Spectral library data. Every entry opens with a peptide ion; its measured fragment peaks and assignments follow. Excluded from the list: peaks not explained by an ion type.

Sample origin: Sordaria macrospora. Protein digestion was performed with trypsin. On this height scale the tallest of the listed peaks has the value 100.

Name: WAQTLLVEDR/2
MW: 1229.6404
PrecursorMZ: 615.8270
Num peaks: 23
86.0957 25 immonium L/I
101.0715 28 immonium Q
175.1190 39 y1
230.1302 38 a2
258.1230 32 b2
283.1398 8 int AQT-H2O
290.1458 27 y2
301.1507 4 int AQT
369.1550 10 b3-NH3
386.1828 15 b3
402.1616 4 y3-NH3
419.1882 24 y3
470.2020 8 b4-NH3
478.2646 18 y8-H2O(2+)
487.2301 4 b4
518.2559 50 y4
631.3413 72 y5
744.4227 52 y6
845.4716 100 y7
955.5131 12 y8-H2O
956.5054 21 y8-NH3
973.5304 74 y8
1044.5725 59 y9
Confidence: confident